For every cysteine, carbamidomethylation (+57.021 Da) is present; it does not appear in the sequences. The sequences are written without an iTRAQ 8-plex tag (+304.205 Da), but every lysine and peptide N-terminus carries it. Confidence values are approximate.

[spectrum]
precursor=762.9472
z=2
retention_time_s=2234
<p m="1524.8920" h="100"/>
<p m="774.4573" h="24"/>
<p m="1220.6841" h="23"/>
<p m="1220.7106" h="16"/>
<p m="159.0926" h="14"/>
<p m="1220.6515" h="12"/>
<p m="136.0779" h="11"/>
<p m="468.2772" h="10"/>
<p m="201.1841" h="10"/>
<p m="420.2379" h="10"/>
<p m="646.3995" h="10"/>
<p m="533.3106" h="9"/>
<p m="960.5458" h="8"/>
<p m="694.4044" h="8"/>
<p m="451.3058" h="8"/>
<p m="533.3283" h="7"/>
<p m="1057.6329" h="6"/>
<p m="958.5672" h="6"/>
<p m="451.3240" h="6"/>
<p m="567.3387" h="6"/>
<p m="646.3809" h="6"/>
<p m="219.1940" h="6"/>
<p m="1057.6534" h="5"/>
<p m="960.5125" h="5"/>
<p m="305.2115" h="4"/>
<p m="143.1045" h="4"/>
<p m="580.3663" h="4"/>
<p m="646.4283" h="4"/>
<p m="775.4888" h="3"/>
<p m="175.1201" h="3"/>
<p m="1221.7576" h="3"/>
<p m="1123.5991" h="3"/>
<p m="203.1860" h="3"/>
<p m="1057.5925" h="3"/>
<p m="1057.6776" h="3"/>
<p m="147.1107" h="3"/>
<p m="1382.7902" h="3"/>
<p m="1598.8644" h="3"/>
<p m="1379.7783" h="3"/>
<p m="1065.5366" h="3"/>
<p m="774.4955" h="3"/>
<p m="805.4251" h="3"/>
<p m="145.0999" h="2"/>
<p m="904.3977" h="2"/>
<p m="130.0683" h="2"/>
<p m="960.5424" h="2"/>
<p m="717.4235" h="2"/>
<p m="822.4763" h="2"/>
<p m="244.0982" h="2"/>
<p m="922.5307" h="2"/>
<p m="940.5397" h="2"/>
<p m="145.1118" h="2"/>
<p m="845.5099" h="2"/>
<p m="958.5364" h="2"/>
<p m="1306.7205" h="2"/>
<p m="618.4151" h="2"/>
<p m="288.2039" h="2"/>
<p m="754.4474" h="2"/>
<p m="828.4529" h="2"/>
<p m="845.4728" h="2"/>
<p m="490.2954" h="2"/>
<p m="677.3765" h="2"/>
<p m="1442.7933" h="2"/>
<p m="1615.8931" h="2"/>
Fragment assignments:
  175.1201 y1
  490.2954 y4
  717.4235 y6
  845.4728 y7
  958.5672 y8
  1057.6329 y9
  468.2772 b1
  567.3387 b2
  922.5307 b5
  828.4529 y7-NH3
  940.5397 y8-H2O
  754.4474 parent-NH3^2+
  1524.8920 parent
  136.0779 Y immonium
  305.2115 tag ion
Proposed peptides:
1. YVLQNILTTR, probability 90%
Calculated monoisotopic mass: 1523.8978 Da
Share of listed intensity explained: 38%
Backbone bonds with an ion: 7 of 9
Order taken from the database: L7-T9

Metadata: The sample comes from Arachis hypogaea. Recorded for this sample: run type: fraction series; material: shell; extract: high-pH reversed-phase peptide fraction; itraq channels: mixed treatment conditions. Enzyme used for proteolysis: trypsin. Instrument | TripleTOF 5600.